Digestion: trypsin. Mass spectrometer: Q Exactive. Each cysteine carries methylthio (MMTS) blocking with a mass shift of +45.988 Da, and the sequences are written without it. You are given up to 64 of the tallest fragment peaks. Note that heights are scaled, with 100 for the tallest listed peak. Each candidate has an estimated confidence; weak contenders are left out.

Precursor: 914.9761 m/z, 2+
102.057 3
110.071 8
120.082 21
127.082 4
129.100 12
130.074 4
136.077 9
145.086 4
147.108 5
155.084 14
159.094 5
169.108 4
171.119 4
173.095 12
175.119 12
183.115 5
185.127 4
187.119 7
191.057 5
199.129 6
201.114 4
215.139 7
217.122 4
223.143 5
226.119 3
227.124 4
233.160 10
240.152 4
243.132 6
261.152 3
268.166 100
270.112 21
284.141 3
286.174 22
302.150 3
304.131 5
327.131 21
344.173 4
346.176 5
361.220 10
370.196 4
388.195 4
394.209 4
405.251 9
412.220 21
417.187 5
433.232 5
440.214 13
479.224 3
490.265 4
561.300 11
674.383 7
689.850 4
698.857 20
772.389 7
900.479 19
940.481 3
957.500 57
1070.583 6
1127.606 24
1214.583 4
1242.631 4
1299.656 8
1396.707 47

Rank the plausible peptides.
#1 ATLFPGDGIGPEIAESVR - 99%

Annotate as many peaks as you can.
* 268.17 = b3-18
* 957.50 = y9
* 1396.71 = y14
* 1127.61 = y11
* 286.17 = b3
* 327.13 = int. PGDG
* 120.08 = immonium F
* 698.86 = y14^2+
* 900.48 = y8
* 155.08 = b2-18
* 440.21 = int. PGDGI
* 175.12 = y1
* 561.30 = y5
* 361.22 = y3
* 1299.66 = y13
* 215.14 = int. TL
* 674.38 = y6
* 772.39 = y15^2+
* 1070.58 = y10
* 243.13 = int. EI
* 185.13 = int. IA
* 1242.63 = y12
* 490.27 = y4
* 689.85 = y14-18^2+
* 302.15 = int. FPG
* 940.48 = y9-17

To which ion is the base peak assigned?
m/z 268.166 is assigned as b3-18, that is, the first 3 residues (ATL), charge 1+ after loss of water.

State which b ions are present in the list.
b3.

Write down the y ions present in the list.
y1, y3, y4, y5, y6, y8, y9, y10, y11, y12, y13, y14 and y15.

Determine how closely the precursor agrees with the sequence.
Theoretical m/z 914.9756; mass error +0.5 ppm.